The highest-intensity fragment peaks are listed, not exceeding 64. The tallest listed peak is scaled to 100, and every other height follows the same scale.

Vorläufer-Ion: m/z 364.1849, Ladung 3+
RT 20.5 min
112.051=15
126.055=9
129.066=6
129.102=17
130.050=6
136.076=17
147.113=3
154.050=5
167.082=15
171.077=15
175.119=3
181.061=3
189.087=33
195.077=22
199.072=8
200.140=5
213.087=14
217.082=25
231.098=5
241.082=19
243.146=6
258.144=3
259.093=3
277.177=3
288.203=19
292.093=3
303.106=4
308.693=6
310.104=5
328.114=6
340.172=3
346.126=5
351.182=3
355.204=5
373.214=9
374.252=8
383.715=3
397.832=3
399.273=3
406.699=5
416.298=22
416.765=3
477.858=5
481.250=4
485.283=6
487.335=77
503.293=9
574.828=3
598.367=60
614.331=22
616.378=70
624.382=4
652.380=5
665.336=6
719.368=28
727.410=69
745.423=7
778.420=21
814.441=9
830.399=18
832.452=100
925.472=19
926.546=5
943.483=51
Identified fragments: 288.203 (y2), 416.298 (y3), 487.335 (y4), 616.378 (y5), 308.693 (y5 2+), 745.423 (y6), 373.214 (y6 2+), 832.452 (y7), 481.250 (y8 2+), 259.093 (b2), 346.126 (b3), 399.273 (y3-NH3), 200.140 (y3-NH3 2+), 598.367 (y5-H2O), 727.410 (y6-H2O), 814.441 (y7-H2O), 943.483 (y8-H2O), 241.082 (b2-H2O), 328.114 (b3-H2O), 231.098 (a2), 189.087 (int(ES-CO)), 199.072 (int(ES-H2O)), 217.082 (int(ES)), 485.283 (int(EAKR))
Plausible peptides:
- EESEEAKRL (0.99)
Molecular formula: C44H75N13O19; Calculated mass: 1089.5302 Da; Error: +2.4 ppm; Matched intensity: 64%; Backbone bonds with an ion: 7 of 8; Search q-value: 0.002; Species: Homo sapiens

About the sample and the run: Material from Homo sapiens was analysed. Sample details: material: primary tumor tissue (sigmoid colon); clinical group: colon adenocarcinoma; extract: HLA class I peptides (W6/32 immunoprecipitation). Was there a digestion step? No, the peptides were measured without protease treatment. Spectrometer: Orbitrap Ascend.